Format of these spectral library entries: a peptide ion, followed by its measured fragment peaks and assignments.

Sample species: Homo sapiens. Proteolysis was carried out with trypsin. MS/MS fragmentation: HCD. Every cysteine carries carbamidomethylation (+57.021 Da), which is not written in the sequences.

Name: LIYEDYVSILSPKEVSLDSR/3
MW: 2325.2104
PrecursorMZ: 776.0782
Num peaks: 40
101.071 5
110.072 5
120.081 13
129.102 19
136.076 77 imm Y
173.129 8 internal-SI-CO
175.119 8 y1
183.149 5
199.180 100 a2
201.123 8 internal-SI
226.155 6 internal-PK
227.175 28 b2
235.144 6
245.076 7 internal-ED
249.160 6
251.102 10 internal-DY-CO
262.151 68 y2
265.118 20 internal-YE-CO
279.097 11 internal-DY
293.113 16 internal-YE
378.166 6 internal-DYV
390.129 5 internal-YED-H2O
408.140 39 internal-YED
447.186 7
543.208 9
571.202 5 internal-YEDY
577.296 7 y5
590.244 5
670.386 7
676.363 9 y6
715.895 7 y13^2
765.434 5 y14^2
805.401 7 y7
969.499 5
1030.553 34 y9
1050.532 5 y18^2
1117.585 32 y10
1230.671 24 y11
1343.757 5 y12
1430.786 15 y13
Confidence: 99%

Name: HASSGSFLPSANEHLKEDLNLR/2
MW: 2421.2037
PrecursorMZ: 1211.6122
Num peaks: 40
110.072 20 imm H
175.119 18 y1
181.108 11 a2
209.104 44 b2
296.137 5 b3
383.167 4 b4
402.246 5 y3
440.189 5 b5
509.211 6 b6-H2O
515.331 48 y4
527.221 12 b6
628.379 10
630.357 21 y5
646.295 12 a7
656.281 16 b7-H2O
674.290 43 b7
714.940 5
759.385 34
769.363 17 b8-H2O
783.416 13
787.374 93 b8
818.426 6 y14^2
887.494 26 y7
945.552 31
1000.577 19 y8
1042.486 5 b11
1107.568 21 y20^2
1137.637 28 y9
1143.079 12 y21^2
1194.595 14
1202.612 26 precursor-H2O^2
1203.105 53 precursor-NH3^2
1266.672 5 y10
1285.579 5 b13
1380.723 13 y11
1422.641 5 b14
1618.823 14 y14-NH3
1635.846 100 y14
1748.928 16 y15
1907.902 5 b18
Confidence: 99%

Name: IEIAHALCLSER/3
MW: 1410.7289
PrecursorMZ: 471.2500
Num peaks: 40
102.055 11 imm E
110.072 80 imm H
120.081 34
136.076 35
155.127 7
171.113 7
175.119 21 y1
181.108 15 internal-AH-CO
199.108 10
209.103 41 internal-AH
215.139 62 a2
221.128 7
243.134 26 b2
251.150 7
274.175 7
280.140 10 internal-AHA
292.185 10
322.187 22 internal-IAH
330.695 9
391.193 17 y3
393.224 11 internal-IAHA
405.225 8
433.219 11
451.230 9 internal-EIAH
493.247 66 y8^2
504.281 15 y4
511.246 8
522.266 8
528.766 21 y9^2
575.292 16
585.307 14 y10^2
640.823 18 y11-H2O^2
649.829 13 y11^2
660.381 12
664.307 44 y5
688.376 13
777.391 67 y6
848.427 100 y7
985.487 23 y8
1056.526 14 y9
Confidence: 99%